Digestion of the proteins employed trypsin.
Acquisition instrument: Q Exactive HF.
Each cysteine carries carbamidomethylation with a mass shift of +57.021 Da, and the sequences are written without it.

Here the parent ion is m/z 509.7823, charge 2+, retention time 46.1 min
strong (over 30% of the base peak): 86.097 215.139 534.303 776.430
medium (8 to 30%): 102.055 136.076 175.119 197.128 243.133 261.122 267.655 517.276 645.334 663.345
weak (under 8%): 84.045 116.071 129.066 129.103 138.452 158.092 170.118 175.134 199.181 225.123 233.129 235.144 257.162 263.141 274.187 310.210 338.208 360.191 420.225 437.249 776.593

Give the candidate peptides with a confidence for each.
#1 EIIEPYVR - confident, 99%

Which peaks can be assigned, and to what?
534.303 → y4
86.097 → Imm-L/I
215.139 → a2
776.430 → y6
175.119 → y1
243.133 → b2
663.345 → y5
645.334 → y5-H2O
517.276 → y4-NH3
261.122 → internal PY
267.655 → y4(2+)
136.076 → Imm-Y
102.055 → a1
437.249 → y3
233.129 → internal PY-CO
225.123 → b2-H2O
257.162 → y2-NH3
274.187 → y2
360.191 → internal PYV
235.144 → internal YV-CO
84.045 → Imm-E-H2O
158.092 → y1-NH3
420.225 → y3-NH3
338.208 → b3-H2O
263.141 → internal YV

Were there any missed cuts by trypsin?
The peptide contains none.

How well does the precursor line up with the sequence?
The theoretical value, m/z 509.7820, yields a relative error of +0.5 ppm.

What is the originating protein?
Methionine adenosyltransferase (HYPDE_41558, N0B8P5, Hyphomicrobium denitrificans), residues 216 to 223.

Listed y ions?
y1, y2, y3, y4, y5 and y6.